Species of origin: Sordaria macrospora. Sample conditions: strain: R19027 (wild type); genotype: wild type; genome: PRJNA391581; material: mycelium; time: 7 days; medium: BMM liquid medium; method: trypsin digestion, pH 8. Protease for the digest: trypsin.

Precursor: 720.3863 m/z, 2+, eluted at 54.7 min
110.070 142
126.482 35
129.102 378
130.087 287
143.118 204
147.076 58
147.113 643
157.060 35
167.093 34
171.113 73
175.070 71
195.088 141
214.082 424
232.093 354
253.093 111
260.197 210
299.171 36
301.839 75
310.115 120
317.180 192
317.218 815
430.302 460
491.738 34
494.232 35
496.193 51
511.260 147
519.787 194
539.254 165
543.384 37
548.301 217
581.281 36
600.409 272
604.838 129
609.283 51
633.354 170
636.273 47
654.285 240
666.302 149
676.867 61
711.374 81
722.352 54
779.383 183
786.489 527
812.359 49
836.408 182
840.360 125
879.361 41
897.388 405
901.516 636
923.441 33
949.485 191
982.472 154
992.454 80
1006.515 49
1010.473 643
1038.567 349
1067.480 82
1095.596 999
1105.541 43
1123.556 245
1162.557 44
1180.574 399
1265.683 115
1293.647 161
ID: SSGIGHDWGIIGLK (prob. 99%)
PTMs: none | Monoisotopic mass: 1438.7569 Da | Precursor mass error: +0.8 ppm | Matched intensity: 89% | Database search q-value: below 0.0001 | From protein: aldehyde dehydrogenase (NAD(+)) (SMACR_07270, A0A8S8ZUA3)
Peak labels: 110.070 is immonium H, 129.102 is y(1)-H2O, 130.087 is y(1)-NH3, 143.118 is int GI-CO, 147.076 is a(2), 147.113 is y(1), 157.060 is b(2)-H2O, 167.093 is int GH-CO, 171.113 is int GI, 175.070 is b(2), 195.088 is int GH, 214.082 is b(3)-H2O, 232.093 is b(3), 253.093 is int HD, 260.197 is y(2), 310.115 is int GHD, 317.218 is y(3), 430.302 is y(4), 496.193 is int GHDW, 511.260 is a(6), 519.787 is y(9)^2, 539.254 is b(6), 543.384 is y(5), 548.301 is y(10)^2, 600.409 is y(6), 604.838 is y(11)^2, 633.354 is y(12)^2, 636.273 is b(7)-H2O, 654.285 is b(7), 676.867 is y(13)^2, 711.374 is precursor-H2O^2, 786.489 is y(7), 840.360 is b(8), 879.361 is b(9)-H2O, 897.388 is b(9), 901.516 is y(8), 982.472 is a(10), 992.454 is b(10)-H2O, 1010.473 is b(10), 1038.567 is y(9), 1095.596 is y(10), 1105.541 is b(11)-H2O, 1123.556 is b(11), 1162.557 is b(12)-H2O, 1180.574 is b(12), 1265.683 is y(12), 1293.647 is b(13)